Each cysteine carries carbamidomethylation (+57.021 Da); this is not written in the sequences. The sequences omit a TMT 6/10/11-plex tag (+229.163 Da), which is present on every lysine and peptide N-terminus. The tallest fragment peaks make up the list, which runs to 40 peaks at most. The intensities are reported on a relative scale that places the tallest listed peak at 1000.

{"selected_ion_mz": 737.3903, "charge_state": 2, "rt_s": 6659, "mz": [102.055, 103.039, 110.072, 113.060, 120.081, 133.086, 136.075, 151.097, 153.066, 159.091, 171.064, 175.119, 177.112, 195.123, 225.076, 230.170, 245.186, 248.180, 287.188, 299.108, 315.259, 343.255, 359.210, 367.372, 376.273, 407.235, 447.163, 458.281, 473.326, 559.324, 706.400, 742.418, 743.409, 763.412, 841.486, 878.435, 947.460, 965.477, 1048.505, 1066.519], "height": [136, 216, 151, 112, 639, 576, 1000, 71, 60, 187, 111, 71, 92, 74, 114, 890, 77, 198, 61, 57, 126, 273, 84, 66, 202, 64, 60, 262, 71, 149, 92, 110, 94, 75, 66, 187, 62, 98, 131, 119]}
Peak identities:
245.186,y2 +II
343.255,b1 +I
559.324,b3 +SE
706.400,b4 +F
763.412,b5 +G
878.435,b6 +D
965.477,b7 +S
1066.519,b8 +T
947.460,b7-H2O
1048.505,b8-H2O
315.259,a1
102.055,imm. E
120.081,imm. F
136.075,imm. Y
230.170,intact tag
First choice: ISEFGDSTYII (99%)
Modifications: only the fixed ones | Error: +4.0 ppm | Bond coverage: 8 of 10 | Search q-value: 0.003 | Protein match: Lipocalin/cytosolic fatty-acid binding domain-containing protein (A0A3Q2I444) | Position in protein: 118-128 | Measured neutral mass: 1472.766 Da

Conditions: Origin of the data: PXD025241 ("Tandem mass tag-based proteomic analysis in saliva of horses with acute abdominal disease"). The biological material was derived from Equus caballus. Saliva collected by Salivette; acetone precipitation, DTT reduction, iodoacetamide alkylation, trypsin digestion, TMT 6-plex labelling with pooled internal standard; nano-LC (UltiMate 3000 RSLCnano) with Q Exactive Plus MS/MS. Sample conditions: material: saliva; mixed conditions: acute abdominal disease and healthy horses with pooled internal standard. Enzyme: trypsin. Run on Q Exactive Plus.